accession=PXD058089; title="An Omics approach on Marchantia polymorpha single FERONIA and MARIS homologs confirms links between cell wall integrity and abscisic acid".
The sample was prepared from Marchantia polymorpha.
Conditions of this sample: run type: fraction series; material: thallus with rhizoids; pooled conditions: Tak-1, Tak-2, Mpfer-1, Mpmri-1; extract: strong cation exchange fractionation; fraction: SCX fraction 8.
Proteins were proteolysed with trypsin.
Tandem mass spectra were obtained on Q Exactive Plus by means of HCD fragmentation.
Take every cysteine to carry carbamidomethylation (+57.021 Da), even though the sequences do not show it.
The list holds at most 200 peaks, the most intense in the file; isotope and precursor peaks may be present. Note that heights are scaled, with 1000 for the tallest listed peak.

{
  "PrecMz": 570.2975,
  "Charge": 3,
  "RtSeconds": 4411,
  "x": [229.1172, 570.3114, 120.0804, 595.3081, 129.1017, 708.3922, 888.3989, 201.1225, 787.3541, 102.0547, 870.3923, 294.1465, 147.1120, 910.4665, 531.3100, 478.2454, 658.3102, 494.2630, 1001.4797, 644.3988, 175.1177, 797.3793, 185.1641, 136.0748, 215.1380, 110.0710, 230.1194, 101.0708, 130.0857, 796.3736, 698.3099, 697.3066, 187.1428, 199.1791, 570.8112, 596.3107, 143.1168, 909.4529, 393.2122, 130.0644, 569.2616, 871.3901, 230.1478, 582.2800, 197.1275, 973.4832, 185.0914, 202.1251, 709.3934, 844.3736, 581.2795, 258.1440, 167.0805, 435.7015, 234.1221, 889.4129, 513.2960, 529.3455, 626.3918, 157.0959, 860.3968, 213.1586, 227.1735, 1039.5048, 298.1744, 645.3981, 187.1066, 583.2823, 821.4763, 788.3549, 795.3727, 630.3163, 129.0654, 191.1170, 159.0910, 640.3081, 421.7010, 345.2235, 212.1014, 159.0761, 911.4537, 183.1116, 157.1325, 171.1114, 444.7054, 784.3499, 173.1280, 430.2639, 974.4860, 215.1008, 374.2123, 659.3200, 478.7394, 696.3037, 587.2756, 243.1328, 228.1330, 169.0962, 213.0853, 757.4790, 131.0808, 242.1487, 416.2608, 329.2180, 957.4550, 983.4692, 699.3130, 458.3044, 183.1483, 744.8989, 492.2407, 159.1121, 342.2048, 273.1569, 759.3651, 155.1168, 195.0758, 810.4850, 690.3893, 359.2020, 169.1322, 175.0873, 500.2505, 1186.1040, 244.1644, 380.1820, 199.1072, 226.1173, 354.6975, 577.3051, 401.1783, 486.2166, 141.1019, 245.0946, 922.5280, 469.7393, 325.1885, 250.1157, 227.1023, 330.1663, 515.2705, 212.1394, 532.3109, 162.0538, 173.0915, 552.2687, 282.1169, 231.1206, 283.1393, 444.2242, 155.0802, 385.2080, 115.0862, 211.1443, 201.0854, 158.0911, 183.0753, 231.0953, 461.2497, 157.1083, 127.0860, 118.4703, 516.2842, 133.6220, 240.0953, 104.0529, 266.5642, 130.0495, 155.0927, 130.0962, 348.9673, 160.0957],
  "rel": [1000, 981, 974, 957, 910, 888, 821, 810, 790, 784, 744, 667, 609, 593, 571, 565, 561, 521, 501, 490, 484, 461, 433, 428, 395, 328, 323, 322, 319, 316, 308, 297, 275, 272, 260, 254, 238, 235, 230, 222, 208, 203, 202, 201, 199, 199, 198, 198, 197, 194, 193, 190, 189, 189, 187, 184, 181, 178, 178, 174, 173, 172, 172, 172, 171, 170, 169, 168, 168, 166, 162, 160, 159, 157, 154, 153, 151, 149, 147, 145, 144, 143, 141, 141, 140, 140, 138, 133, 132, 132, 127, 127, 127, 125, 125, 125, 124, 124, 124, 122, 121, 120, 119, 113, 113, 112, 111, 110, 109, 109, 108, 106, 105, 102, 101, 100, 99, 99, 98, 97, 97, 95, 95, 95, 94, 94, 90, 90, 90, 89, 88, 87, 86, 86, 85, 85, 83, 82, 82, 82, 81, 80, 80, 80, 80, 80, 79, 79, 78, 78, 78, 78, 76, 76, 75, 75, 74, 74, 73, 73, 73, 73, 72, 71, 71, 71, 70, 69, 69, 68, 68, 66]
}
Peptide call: ERDVSAETLLTTVM[Oxidation]K
Assignment confidence: almost certain
Modified residues: oxidation on M14; Formula: C71H125N19O27S; Mass error: -0.4 ppm; Explained intensity: 37%; Bonds covered: 11 of 14; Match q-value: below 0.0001; Order not shown by the fragments: E1-D3, V4-S5
Marked peaks: 147.1120 [y1 +K]; 294.1465 [y2 +M[Oxidation]]; 393.2122 [y3 +V]; 494.2630 [y4 +T]; 595.3081 [y5 +T]; 708.3922 [y6 +L]; 354.6975 [y6²⁺]; 821.4763 [y7 +L]; 922.5280 [y8 +T]; 401.1783 [b3 +ERD]; 587.2756 [b5 +VS]; 658.3102 [b6 +A]; 787.3541 [b7 +E]; 888.3989 [b8 +T]; 444.7054 [b8²⁺]; 1001.4797 [b9 +L]; 129.1017 [y1-H2O]; 130.0857 [y1-NH3]; 230.1478 [y2-CH4SO]; 329.2180 [y3-CH4SO]; 430.2639 [y4-CH4SO]; 531.3100 [y5-CH4SO]; 644.3988 [y6-CH4SO]; 757.4790 [y7-CH4SO]; 870.3923 [b8-H2O]; 435.7015 [b8-H2O²⁺]; 983.4692 [b9-H2O]; 492.2407 [b9-H2O²⁺]; 102.0547 [a1]; 630.3163 [a6]; 973.4832 [a9]; 258.1440 [internal-VSA]; 104.0529 [immonium M]; 532.3109 [y5-CH4SO isotope]; 596.3107 [y5 isotope]; 645.3981 [y6-CH4SO isotope]; 709.3934 [y6 isotope]; 788.3549 [b7 isotope]; 871.3901 [b8-H2O isotope]; 974.4860 [a9 isotope]